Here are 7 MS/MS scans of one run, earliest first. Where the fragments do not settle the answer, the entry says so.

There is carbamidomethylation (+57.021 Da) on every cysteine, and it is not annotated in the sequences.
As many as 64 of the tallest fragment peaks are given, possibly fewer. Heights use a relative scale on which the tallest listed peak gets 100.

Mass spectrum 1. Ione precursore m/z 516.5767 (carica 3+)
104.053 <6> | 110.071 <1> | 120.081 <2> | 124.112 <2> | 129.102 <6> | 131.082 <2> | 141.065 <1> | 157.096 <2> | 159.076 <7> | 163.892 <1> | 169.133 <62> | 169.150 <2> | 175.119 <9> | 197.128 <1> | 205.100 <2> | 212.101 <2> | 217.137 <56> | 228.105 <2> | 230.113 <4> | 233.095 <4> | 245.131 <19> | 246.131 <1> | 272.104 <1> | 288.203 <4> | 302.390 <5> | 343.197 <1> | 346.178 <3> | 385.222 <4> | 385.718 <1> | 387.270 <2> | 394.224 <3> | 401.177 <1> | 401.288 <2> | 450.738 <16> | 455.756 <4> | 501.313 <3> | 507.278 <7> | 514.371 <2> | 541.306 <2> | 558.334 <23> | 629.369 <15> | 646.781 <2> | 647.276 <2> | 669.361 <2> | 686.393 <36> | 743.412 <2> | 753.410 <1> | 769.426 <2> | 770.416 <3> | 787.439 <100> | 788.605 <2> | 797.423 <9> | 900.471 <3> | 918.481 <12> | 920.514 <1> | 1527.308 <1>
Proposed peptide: ASLYPCPETPQER [toss-up]
Ions assigned:
104.053 <6> (?) | 110.071 <1> (?) | 120.081 <2> (?) | 124.112 <2> (?) | 129.102 <6> (?) | 131.082 <2> (a2) | 141.065 <1> (b2-H2O) | 157.096 <2> (?) | 159.076 <7> (b2) | 163.892 <1> (?) | 169.133 <62> (?) | 169.150 <2> (?) | 175.119 <9> (y1) | 197.128 <1> (?) | 205.100 <2> (?) | 212.101 <2> (?) | 217.137 <56> (?) | 228.105 <2> (?) | 230.113 <4> (?) | 233.095 <4> (?) | 245.131 <19> (?) | 246.131 <1> (?) | 272.104 <1> (?) | 288.203 <4> (?) | 302.390 <5> (?) | 343.197 <1> (?) | 346.178 <3> (?) | 385.222 <4> (?) | 385.718 <1> (?) | 387.270 <2> (?) | 394.224 <3> (?) | 401.177 <1> (?) | 401.288 <2> (?) | 450.738 <16> (?) | 455.756 <4> (?) | 501.313 <3> (?) | 507.278 <7> (?) | 514.371 <2> (?) | 541.306 <2> (?) | 558.334 <23> (?) | 629.369 <15> (?) | 646.781 <2> (?) | 647.276 <2> (?) | 669.361 <2> (?) | 686.393 <36> (?) | 743.412 <2> (?) | 753.410 <1> (?) | 769.426 <2> (?) | 770.416 <3> (?) | 787.439 <100> (?) | 788.605 <2> (?) | 797.423 <9> (?) | 900.471 <3> (?) | 918.481 <12> (?) | 920.514 <1> (?) | 1527.308 <1> (?)
Probable co-eluting peptide: LMTGAGNVLR, 2+, precursor 516.29. Ions: b2 245.13, y2 288.20, b3 346.18, y3 387.27, y4 501.31, y5 558.33, y6 629.37, y7 686.39, y8 787.44, y9 918.48

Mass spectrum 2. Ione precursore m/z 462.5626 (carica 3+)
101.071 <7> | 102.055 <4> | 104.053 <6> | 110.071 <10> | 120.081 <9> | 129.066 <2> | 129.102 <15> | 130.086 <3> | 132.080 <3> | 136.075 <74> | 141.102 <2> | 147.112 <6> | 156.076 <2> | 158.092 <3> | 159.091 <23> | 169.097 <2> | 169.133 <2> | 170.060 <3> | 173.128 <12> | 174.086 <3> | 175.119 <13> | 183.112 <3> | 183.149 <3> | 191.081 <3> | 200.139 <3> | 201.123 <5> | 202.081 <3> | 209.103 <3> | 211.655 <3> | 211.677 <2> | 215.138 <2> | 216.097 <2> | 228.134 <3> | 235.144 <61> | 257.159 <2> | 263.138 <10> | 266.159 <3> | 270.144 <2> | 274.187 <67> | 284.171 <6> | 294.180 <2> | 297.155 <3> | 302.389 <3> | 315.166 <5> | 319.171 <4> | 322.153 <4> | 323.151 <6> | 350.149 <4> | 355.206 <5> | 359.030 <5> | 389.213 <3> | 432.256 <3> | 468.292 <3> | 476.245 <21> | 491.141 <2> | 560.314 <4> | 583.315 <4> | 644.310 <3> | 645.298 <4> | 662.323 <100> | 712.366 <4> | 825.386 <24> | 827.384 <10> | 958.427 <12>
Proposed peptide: INSLMDEDIAHK [very likely]
Modifications: none
Formula: C58H96N16O21S
Monoisotopic mass: 1384.6657 Da
Share of listed intensity explained: 17%
Cleavages seen: 10 of 11
Residues the ladder does not order: I1-N2
Ions assigned:
101.071 <7> (?) | 102.055 <4> (immonium E) | 104.053 <6> (immonium M) | 110.071 <10> (immonium H) | 120.081 <9> (?) | 129.066 <2> (?) | 129.102 <15> (y1-H2O) | 130.086 <3> (y1-NH3) | 132.080 <3> (?) | 136.075 <74> (?) | 141.102 <2> (?) | 147.112 <6> (y1) | 156.076 <2> (?) | 158.092 <3> (?) | 159.091 <23> (?) | 169.097 <2> (?) | 169.133 <2> (?) | 170.060 <3> (?) | 173.128 <12> (?) | 174.086 <3> (?) | 175.119 <13> (?) | 183.112 <3> (?) | 183.149 <3> (?) | 191.081 <3> (?) | 200.139 <3> (a2) | 201.123 <5> (?) | 202.081 <3> (?) | 209.103 <3> (?) | 211.655 <3> (?) | 211.677 <2> (?) | 215.138 <2> (?) | 216.097 <2> (?) | 228.134 <3> (b2) | 235.144 <61> (?) | 257.159 <2> (?) | 263.138 <10> (?) | 266.159 <3> (y2-H2O) | 270.144 <2> (?) | 274.187 <67> (?) | 284.171 <6> (y2) | 294.180 <2> (?) | 297.155 <3> (b3-H2O) | 302.389 <3> (?) | 315.166 <5> (b3) | 319.171 <4> (?) | 322.153 <4> (?) | 323.151 <6> (?) | 350.149 <4> (?) | 355.206 <5> (y3) | 359.030 <5> (?) | 389.213 <3> (?) | 432.256 <3> (?) | 468.292 <3> (y4) | 476.245 <21> (?) | 491.141 <2> (?) | 560.314 <4> (?) | 583.315 <4> (y5) | 644.310 <3> (?) | 645.298 <4> (?) | 662.323 <100> (?) | 712.366 <4> (y6) | 825.386 <24> (?) | 827.384 <10> (y7) | 958.427 <12> (y8)

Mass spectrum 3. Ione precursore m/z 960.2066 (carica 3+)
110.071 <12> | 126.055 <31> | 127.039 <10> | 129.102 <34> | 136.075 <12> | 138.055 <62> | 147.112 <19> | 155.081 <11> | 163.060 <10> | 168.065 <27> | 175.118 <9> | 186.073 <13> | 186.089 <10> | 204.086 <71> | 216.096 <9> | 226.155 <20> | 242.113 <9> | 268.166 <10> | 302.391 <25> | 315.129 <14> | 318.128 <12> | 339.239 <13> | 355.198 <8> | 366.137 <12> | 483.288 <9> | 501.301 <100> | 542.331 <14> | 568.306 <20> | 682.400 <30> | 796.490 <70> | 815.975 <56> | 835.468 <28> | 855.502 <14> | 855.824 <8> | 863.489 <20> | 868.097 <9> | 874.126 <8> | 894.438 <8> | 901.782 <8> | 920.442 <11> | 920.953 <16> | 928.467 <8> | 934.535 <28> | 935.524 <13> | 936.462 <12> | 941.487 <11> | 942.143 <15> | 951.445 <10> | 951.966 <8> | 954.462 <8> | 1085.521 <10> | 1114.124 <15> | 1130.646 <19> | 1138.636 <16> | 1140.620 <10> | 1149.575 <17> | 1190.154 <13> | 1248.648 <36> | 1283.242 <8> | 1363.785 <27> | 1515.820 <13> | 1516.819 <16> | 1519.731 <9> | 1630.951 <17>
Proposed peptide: GQEPLKDQGPVVPGLPKDQVPVVPGSLK [very likely]
Modifications: none
Formula: C130H216N34O39
Monoisotopic mass: 2877.5964 Da
Share of listed intensity explained: 46%
Cleavages seen: 9 of 27
Residues the ladder does not order: G1-Q2, P4-V11, P13-L15, P16-K17, D18-V20, P21-V23, P24-L27
Ions assigned:
110.071 <12> (?) | 126.055 <31> (?) | 127.039 <10> (?) | 129.102 <34> (y1-H2O) | 136.075 <12> (?) | 138.055 <62> (?) | 147.112 <19> (y1) | 155.081 <11> (?) | 163.060 <10> (?) | 168.065 <27> (?) | 175.118 <9> (?) | 186.073 <13> (?) | 186.089 <10> (b2) | 204.086 <71> (?) | 216.096 <9> (?) | 226.155 <20> (?) | 242.113 <9> (internal-PGS) | 268.166 <10> (internal-PGL) | 302.391 <25> (?) | 315.129 <14> (b3) | 318.128 <12> (?) | 339.239 <13> (internal-PLK) | 355.198 <8> (internal-PGSL) | 366.137 <12> (?) | 483.288 <9> (y5-H2O) | 501.301 <100> (y5) | 542.331 <14> (?) | 568.306 <20> (internal-PKDQV) | 682.400 <30> (y13 2+) | 796.490 <70> (y8) | 815.975 <56> (y16 2+) | 835.468 <28> (?) | 855.502 <14> (y25 3+) | 855.824 <8> (y25 3+ isotope) | 863.489 <20> (?) | 868.097 <9> (?) | 874.126 <8> (?) | 894.438 <8> (?) | 901.782 <8> (?) | 920.442 <11> (?) | 920.953 <16> (?) | 928.467 <8> (?) | 934.535 <28> (?) | 935.524 <13> (?) | 936.462 <12> (?) | 941.487 <11> (?) | 942.143 <15> (?) | 951.445 <10> (?) | 951.966 <8> (?) | 954.462 <8> (?) | 1085.521 <10> (?) | 1114.124 <15> (?) | 1130.646 <19> (?) | 1138.636 <16> (y11) | 1140.620 <10> (?) | 1149.575 <17> (b11) | 1190.154 <13> (?) | 1248.648 <36> (b12) | 1283.242 <8> (?) | 1363.785 <27> (y13) | 1515.820 <13> (b15) | 1516.819 <16> (b15 isotope) | 1519.731 <9> (?) | 1630.951 <17> (y16)

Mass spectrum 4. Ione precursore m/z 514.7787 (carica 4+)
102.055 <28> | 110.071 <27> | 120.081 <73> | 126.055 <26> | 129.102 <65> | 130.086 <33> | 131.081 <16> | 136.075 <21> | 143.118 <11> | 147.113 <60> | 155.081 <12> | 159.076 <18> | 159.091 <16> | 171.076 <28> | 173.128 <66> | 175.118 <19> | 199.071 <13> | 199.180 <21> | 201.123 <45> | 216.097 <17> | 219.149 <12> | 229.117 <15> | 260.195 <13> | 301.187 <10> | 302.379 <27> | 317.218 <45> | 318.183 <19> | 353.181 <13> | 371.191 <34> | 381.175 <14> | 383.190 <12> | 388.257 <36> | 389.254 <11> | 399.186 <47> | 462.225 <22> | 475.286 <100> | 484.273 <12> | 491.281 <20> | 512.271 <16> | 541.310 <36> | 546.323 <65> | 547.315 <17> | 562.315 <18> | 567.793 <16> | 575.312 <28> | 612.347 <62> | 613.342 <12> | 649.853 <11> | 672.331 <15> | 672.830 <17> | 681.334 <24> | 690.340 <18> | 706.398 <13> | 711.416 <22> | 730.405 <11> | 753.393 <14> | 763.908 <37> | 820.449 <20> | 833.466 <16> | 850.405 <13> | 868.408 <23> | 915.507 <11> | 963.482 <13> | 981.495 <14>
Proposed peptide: ESSLIDLKEHASSLASAGLK [near certain]
Modifications: none
Formula: C88H150N24O32
Monoisotopic mass: 2055.0848 Da
Share of listed intensity explained: 44%
Cleavages seen: 11 of 19
Residues the ladder does not order: E1-L4, K8-A11, S12-L14
Ions assigned:
102.055 <28> (a1) | 110.071 <27> (immonium H) | 120.081 <73> (?) | 126.055 <26> (?) | 129.102 <65> (y1-H2O) | 130.086 <33> (y1-NH3) | 131.081 <16> (?) | 136.075 <21> (?) | 143.118 <11> (?) | 147.113 <60> (y1) | 155.081 <12> (?) | 159.076 <18> (?) | 159.091 <16> (?) | 171.076 <28> (?) | 173.128 <66> (?) | 175.118 <19> (?) | 199.071 <13> (b2-H2O) | 199.180 <21> (?) | 201.123 <45> (?) | 216.097 <17> (internal-SAG) | 219.149 <12> (?) | 229.117 <15> (?) | 260.195 <13> (y2) | 301.187 <10> (?) | 302.379 <27> (?) | 317.218 <45> (y3) | 318.183 <19> (?) | 353.181 <13> (?) | 371.191 <34> (?) | 381.175 <14> (?) | 383.190 <12> (?) | 388.257 <36> (y4) | 389.254 <11> (y4 isotope) | 399.186 <47> (b4-H2O) | 462.225 <22> (?) | 475.286 <100> (y5) | 484.273 <12> (?) | 491.281 <20> (?) | 512.271 <16> (b5-H2O) | 541.310 <36> (?) | 546.323 <65> (y6) | 547.315 <17> (y16 3+) | 562.315 <18> (?) | 567.793 <16> (b10-H2O 2+) | 575.312 <28> (?) | 612.347 <62> (?) | 613.342 <12> (?) | 649.853 <11> (y13 2+) | 672.331 <15> (?) | 672.830 <17> (?) | 681.334 <24> (?) | 690.340 <18> (b13-H2O 2+) | 706.398 <13> (y14 2+) | 711.416 <22> (?) | 730.405 <11> (?) | 753.393 <14> (?) | 763.908 <37> (y15 2+) | 820.449 <20> (y16 2+) | 833.466 <16> (y9) | 850.405 <13> (?) | 868.408 <23> (?) | 915.507 <11> (?) | 963.482 <13> (?) | 981.495 <14> (?)

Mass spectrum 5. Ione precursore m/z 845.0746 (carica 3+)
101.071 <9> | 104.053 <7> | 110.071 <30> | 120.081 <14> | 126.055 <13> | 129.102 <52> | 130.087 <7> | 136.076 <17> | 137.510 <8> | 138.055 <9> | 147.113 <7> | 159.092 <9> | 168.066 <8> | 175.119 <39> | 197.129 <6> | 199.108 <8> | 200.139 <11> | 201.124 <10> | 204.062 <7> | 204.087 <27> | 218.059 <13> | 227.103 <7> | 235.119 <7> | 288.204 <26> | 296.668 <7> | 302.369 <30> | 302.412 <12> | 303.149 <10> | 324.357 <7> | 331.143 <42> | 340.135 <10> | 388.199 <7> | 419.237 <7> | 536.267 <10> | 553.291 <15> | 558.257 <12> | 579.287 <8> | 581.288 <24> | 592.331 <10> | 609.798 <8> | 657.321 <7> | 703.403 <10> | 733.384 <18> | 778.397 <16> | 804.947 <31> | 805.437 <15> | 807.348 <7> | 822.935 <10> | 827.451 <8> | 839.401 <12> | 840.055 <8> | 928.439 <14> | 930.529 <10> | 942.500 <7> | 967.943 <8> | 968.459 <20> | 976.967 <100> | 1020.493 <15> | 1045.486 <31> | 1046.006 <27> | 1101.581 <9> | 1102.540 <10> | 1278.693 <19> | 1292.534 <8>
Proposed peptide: CGILHPGEDFLCLEGKDFNRR [very likely]
Modifications: only the fixed ones
Formula: C109H169N33O33S2
Monoisotopic mass: 2532.2002 Da
Share of listed intensity explained: 35%
Cleavages seen: 6 of 20
Residues the ladder does not order: C1-G2, L4-H5, G7-D17, F18-R20
Ions assigned:
101.071 <9> (?) | 104.053 <7> (?) | 110.071 <30> (immonium H) | 120.081 <14> (immonium F) | 126.055 <13> (?) | 129.102 <52> (?) | 130.087 <7> (?) | 136.076 <17> (?) | 137.510 <8> (?) | 138.055 <9> (?) | 147.113 <7> (?) | 159.092 <9> (?) | 168.066 <8> (?) | 175.119 <39> (y1) | 197.129 <6> (?) | 199.108 <8> (?) | 200.139 <11> (?) | 201.124 <10> (?) | 204.062 <7> (?) | 204.087 <27> (?) | 218.059 <13> (b2) | 227.103 <7> (?) | 235.119 <7> (?) | 288.204 <26> (?) | 296.668 <7> (y4 2+) | 302.369 <30> (?) | 302.412 <12> (?) | 303.149 <10> (a3) | 324.357 <7> (?) | 331.143 <42> (b3) | 340.135 <10> (?) | 388.199 <7> (?) | 419.237 <7> (?) | 536.267 <10> (?) | 553.291 <15> (a5) | 558.257 <12> (?) | 579.287 <8> (?) | 581.288 <24> (b5) | 592.331 <10> (y4) | 609.798 <8> (?) | 657.321 <7> (?) | 703.403 <10> (?) | 733.384 <18> (?) | 778.397 <16> (?) | 804.947 <31> (?) | 805.437 <15> (?) | 807.348 <7> (?) | 822.935 <10> (?) | 827.451 <8> (?) | 839.401 <12> (precursor-NH3 3+) | 840.055 <8> (?) | 928.439 <14> (y15 2+) | 930.529 <10> (?) | 942.500 <7> (?) | 967.943 <8> (?) | 968.459 <20> (y16-NH3 2+) | 976.967 <100> (y16 2+) | 1020.493 <15> (?) | 1045.486 <31> (?) | 1046.006 <27> (?) | 1101.581 <9> (?) | 1102.540 <10> (?) | 1278.693 <19> (?) | 1292.534 <8> (?)

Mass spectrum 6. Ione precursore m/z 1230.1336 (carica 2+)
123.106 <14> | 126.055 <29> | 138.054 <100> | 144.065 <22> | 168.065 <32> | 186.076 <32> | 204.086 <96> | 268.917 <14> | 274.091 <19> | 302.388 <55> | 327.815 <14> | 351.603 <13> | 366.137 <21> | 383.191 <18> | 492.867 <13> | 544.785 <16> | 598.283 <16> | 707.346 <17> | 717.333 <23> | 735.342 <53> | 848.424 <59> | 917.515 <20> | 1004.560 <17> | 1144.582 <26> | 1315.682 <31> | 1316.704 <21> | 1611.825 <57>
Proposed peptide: [-17.0265]-QSLAQSHLPAQPDVSPNIFEAVK [very likely]
Modifications: cyclisation to pyroglutamate on the N-terminus
Formula: C110H171N29O35
Monoisotopic mass: 2458.2492 Da
Share of listed intensity explained: 42%
Cleavages seen: 7 of 22
Residues the ladder does not order: Q1-A4, Q5-S6, P9-Q11, P12-V14, P16-K23
Ions assigned:
123.106 <14> (?) | 126.055 <29> (?) | 138.054 <100> (?) | 144.065 <22> (?) | 168.065 <32> (?) | 186.076 <32> (?) | 204.086 <96> (?) | 268.917 <14> (?) | 274.091 <19> (?) | 302.388 <55> (?) | 327.815 <14> (?) | 351.603 <13> (?) | 366.137 <21> (?) | 383.191 <18> (b4) | 492.867 <13> (?) | 544.785 <16> (?) | 598.283 <16> (b6) | 707.346 <17> (a7) | 717.333 <23> (b7-H2O) | 735.342 <53> (b7) | 848.424 <59> (b8) | 917.515 <20> (y8) | 1004.560 <17> (y9) | 1144.582 <26> (b11) | 1315.682 <31> (y12) | 1316.704 <21> (y12 isotope) | 1611.825 <57> (y15)

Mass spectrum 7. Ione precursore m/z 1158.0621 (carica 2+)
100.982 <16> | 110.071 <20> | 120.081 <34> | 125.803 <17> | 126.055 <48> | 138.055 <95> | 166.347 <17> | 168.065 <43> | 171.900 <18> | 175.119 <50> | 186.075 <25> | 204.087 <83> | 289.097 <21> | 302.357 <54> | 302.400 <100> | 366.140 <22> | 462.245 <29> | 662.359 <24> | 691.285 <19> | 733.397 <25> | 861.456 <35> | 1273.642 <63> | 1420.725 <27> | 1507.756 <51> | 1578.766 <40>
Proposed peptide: VTFTCQASFDPSLQASITWR [very likely]
Modifications: only the fixed ones
Formula: C103H155N27O32S
Monoisotopic mass: 2314.1052 Da
Share of listed intensity explained: 39%
Cleavages seen: 9 of 19
Residues the ladder does not order: V1-Q6, D10-L13, S16-I17, T18-W19
Ions assigned:
100.982 <16> (?) | 110.071 <20> (?) | 120.081 <34> (immonium F) | 125.803 <17> (?) | 126.055 <48> (?) | 138.055 <95> (?) | 166.347 <17> (?) | 168.065 <43> (?) | 171.900 <18> (?) | 175.119 <50> (y1) | 186.075 <25> (?) | 204.087 <83> (?) | 289.097 <21> (?) | 302.357 <54> (?) | 302.400 <100> (?) | 366.140 <22> (?) | 462.245 <29> (y3) | 662.359 <24> (y5) | 691.285 <19> (?) | 733.397 <25> (y6) | 861.456 <35> (y7) | 1273.642 <63> (y11) | 1420.725 <27> (y12) | 1507.756 <51> (y13) | 1578.766 <40> (y14)

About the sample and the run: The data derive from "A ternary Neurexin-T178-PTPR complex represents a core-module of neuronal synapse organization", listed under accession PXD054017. The study covers Mus musculus and Rattus norvegicus. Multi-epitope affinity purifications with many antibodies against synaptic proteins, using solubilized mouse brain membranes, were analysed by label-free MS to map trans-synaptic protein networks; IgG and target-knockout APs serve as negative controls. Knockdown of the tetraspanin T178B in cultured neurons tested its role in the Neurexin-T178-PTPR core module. Brain or neuron membrane fractions solubilized in CL-91, affinity-purified, run briefly on SDS-PAGE, lanes cut in two sections, in-gel trypsin digest; nanoLC C18, acetic acid/acetonitrile gradient, Orbitrap Elite (CID top10) or Q Exactive HF-X (HCD top25), positive mode. Conditions of this sample: material: brain membrane fraction; treatment: none (input membranes); method: Q Exactive HF-X, HCD top25. Digestion enzyme: trypsin. Fragmentation by HCD.